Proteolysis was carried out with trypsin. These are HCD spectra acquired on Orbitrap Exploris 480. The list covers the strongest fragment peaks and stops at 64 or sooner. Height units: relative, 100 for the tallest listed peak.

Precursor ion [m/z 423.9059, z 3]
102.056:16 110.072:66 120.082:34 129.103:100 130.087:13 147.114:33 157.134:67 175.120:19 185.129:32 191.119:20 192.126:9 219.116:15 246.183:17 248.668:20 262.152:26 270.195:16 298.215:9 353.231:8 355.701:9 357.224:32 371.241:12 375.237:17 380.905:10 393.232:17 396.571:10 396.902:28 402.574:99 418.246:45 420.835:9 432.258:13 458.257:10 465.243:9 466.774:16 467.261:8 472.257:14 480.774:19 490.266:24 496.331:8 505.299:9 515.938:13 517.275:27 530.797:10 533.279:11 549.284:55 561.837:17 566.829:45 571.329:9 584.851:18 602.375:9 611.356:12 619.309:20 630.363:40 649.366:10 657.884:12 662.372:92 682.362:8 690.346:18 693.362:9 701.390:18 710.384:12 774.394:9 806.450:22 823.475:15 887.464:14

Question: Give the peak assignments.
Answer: imm(E) at 102.06 | imm(H) at 110.07 | y1-H2O at 129.10 | y1-NH3 at 130.09 | y1 at 147.11 | y3(2+) at 192.13 | y2 at 246.18 | y4(2+) at 248.67 | b3-CH4SO at 353.23 | parent-CH4SO(3+) at 402.57 | y7-H2O(2+) at 418.25 | y4 at 496.33 | y8(2+) at 505.30 | y9(2+) at 561.84 | y5 at 611.36 | b6 at 774.39 | b7-CH4SO at 823.48 | b7 at 887.46

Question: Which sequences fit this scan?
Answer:
- M[Oxidation]LRIEDLHVK (confident)

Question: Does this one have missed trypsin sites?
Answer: No cut occurred after R3, so the count is 1.

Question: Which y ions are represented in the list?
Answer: y1, y2, y3, y4, y5, y8 and y9.